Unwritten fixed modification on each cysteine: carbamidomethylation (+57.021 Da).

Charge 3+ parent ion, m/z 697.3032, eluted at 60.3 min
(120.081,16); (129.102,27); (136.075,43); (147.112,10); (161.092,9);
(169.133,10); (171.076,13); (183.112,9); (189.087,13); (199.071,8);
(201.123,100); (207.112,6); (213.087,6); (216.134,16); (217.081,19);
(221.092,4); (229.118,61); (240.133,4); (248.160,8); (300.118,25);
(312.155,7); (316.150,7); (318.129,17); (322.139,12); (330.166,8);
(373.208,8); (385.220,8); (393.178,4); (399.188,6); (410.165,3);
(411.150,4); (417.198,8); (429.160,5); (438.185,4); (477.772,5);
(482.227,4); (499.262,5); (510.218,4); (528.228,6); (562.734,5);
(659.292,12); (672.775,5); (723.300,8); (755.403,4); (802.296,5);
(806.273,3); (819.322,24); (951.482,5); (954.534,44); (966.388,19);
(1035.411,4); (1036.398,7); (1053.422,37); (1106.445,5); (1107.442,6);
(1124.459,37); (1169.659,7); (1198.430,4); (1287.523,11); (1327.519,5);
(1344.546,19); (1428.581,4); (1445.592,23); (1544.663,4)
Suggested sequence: VETSEVTGYASFCCNHTK, 99%
Share of listed intensity explained: 82%
Bonds covered: 16 of 17
Observed mass: 2088.888 Da
Assignments: 120.081: imm F, 129.102: y1-H2O, 136.075: imm Y, 147.112: y1, 161.092: int TS-CO, 171.076: int TS-H2O, 189.087: int TS, 199.071: int SE-H2O, 201.123: a2, 217.081: int SE, 221.092: int GY, 229.118: b2, 248.160: y2, 300.118: int ETS-H2O, 312.155: b3-H2O, 316.150: int SEV, 318.129: int ETS, 322.139: int TGY, 330.166: b3, 385.220: y3, 393.178: int TGYA, 399.188: b4-H2O, 410.165: y6++, 417.198: b4, 499.262: y4, 528.228: b5-H2O, 562.734: y9++, 659.292: y5, 672.775: y11++, 723.300: y12++, 802.296: y6-NH3, 819.322: y6, 966.388: y7, 1035.411: y8-H2O, 1036.398: y8-NH3, 1053.422: y8, 1106.445: y9-H2O, 1107.442: y9-NH3, 1124.459: y9, 1287.523: y10, 1327.519: y11-NH3, 1344.546: y11, 1445.592: y12, 1544.663: y13

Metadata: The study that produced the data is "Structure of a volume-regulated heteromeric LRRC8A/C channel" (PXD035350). The study's record names Homo sapiens and Mus musculus. The proteins underwent trypsin digestion. The instrument was Orbitrap Exploris 480.